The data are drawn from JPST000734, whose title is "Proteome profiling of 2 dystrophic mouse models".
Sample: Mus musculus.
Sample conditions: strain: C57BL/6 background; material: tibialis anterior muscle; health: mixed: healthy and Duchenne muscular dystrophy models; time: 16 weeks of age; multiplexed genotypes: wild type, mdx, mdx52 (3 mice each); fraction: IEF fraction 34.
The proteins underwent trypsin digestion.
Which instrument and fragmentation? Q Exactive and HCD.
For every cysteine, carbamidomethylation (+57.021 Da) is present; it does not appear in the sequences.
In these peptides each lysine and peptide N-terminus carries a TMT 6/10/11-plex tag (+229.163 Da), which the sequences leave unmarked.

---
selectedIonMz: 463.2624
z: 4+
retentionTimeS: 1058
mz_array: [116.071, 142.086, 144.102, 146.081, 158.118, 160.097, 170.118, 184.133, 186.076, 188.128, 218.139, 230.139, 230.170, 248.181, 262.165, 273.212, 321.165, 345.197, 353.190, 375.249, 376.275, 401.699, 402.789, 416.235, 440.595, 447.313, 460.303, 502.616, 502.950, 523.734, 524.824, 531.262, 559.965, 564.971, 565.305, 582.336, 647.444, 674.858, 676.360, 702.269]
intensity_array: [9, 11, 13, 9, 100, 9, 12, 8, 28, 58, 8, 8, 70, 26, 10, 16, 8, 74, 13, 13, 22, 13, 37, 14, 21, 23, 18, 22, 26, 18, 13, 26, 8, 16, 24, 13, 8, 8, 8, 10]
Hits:
1) N[Deamidated]ADRDEDKAK, 99%
Chemical formula: C69[13C]12H135N18[15N]3O27; Calculated mass: 1849.0150 Da; Mass error: +3.0 ppm; Cleavages seen: 9 of 9; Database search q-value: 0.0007; Observed mass: 1849.020 Da
Interpreted peaks: y1 at 376.275, y2 at 447.313, y3 2+ at 402.789, y4 2+ at 460.303, y5 2+ at 524.824, y6 2+ at 582.336, y7 3+ at 440.595, y9 3+ at 502.616, b1 at 345.197, b2 at 416.235, b3 at 531.262, b5 2+ at 401.699, b7 2+ at 523.734, intact tag at 230.170, y9 3+ isotope at 502.950